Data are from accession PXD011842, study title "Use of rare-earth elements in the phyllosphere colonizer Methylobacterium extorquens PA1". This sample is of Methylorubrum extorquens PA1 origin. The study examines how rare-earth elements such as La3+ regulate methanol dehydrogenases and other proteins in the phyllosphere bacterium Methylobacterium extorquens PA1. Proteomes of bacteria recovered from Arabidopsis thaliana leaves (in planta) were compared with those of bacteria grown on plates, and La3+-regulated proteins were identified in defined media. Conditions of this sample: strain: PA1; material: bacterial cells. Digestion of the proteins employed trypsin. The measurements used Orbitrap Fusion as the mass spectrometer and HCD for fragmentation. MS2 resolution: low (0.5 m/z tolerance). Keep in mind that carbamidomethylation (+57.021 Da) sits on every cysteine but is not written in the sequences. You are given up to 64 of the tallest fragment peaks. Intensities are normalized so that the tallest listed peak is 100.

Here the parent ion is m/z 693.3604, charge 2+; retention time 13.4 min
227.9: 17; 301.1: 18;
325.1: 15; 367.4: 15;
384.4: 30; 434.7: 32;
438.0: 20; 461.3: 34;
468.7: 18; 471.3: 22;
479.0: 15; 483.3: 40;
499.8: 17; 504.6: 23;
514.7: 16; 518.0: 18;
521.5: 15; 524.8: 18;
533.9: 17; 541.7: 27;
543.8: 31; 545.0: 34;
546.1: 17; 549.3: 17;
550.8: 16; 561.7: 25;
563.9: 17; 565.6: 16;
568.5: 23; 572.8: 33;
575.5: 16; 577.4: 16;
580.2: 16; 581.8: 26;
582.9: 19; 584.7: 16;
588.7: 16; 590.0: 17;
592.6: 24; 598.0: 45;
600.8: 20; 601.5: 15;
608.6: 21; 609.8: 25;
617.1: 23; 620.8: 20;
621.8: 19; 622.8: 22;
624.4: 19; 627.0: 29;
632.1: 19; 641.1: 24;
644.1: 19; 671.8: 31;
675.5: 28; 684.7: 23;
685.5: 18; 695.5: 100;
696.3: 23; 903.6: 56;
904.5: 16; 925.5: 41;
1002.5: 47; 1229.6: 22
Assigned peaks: {"461.3": "y4", "903.6": "y8", "1002.5": "y9 +V", "644.1": "y11 2+ +QR", "384.4": "b3 +VQR", "483.3": "b4 +V", "695.5": "b6 +PD", "925.5": "b8 +TE", "696.3": "b6 M+1", "904.5": "y8 M+1"}
Top candidate: VQRVPDTETQGR (confidence 99%)
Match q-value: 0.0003; Source protein: Peptide chain release factor 1 (prfA, A9W1A4); Position in protein: 186-197; Species: Methylorubrum extorquens; Measured neutral mass: 1384.706 Da; Order taken from the database: Q2-R3, P5-D6, T7-E8, T9-R12